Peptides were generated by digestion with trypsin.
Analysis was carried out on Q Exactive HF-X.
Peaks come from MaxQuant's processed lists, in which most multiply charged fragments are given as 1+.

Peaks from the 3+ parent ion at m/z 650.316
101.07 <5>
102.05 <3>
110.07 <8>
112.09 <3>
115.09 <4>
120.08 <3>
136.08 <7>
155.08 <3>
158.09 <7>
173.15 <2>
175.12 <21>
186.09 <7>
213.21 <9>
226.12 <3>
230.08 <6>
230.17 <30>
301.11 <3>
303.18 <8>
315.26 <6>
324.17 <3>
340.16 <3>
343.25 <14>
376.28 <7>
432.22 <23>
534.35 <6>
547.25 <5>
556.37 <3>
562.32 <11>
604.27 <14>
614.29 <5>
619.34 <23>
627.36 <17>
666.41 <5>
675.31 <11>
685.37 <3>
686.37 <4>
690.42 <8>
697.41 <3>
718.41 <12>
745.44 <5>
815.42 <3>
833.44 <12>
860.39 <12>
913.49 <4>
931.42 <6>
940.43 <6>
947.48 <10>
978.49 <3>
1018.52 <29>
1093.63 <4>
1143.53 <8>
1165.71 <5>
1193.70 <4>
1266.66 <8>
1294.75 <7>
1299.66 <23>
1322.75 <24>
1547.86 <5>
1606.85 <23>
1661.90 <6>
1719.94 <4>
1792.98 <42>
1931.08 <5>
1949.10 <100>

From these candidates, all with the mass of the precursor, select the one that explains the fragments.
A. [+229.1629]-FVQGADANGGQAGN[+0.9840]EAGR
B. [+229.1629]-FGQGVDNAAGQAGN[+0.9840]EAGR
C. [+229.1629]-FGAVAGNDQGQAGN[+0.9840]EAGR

B
Count the b and y ions that match: 7 for A, 14 for B and 7 for C.

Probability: 99%
Fragment annotation: 175.12 -> y1 | 303.18 -> y3 | 432.22 -> y4 | 547.25 -> y5 | 604.27 -> y6 | 675.31 -> y7 | 860.39 -> y9 | 931.42 -> y10 | 562.32 -> b3 | 619.34 -> b4 | 718.41 -> b5 | 833.44 -> b6 | 947.48 -> b7 | 1018.52 -> b8 | 158.09 -> y1-17 | 815.42 -> b6-18 | 690.42 -> a5 | 301.11 -> int. DNA | 101.07 -> Imm-Q | 102.05 -> Imm-E | 112.09 -> Imm-R-17 | 120.08 -> Imm-F | 230.17 -> cleaved tag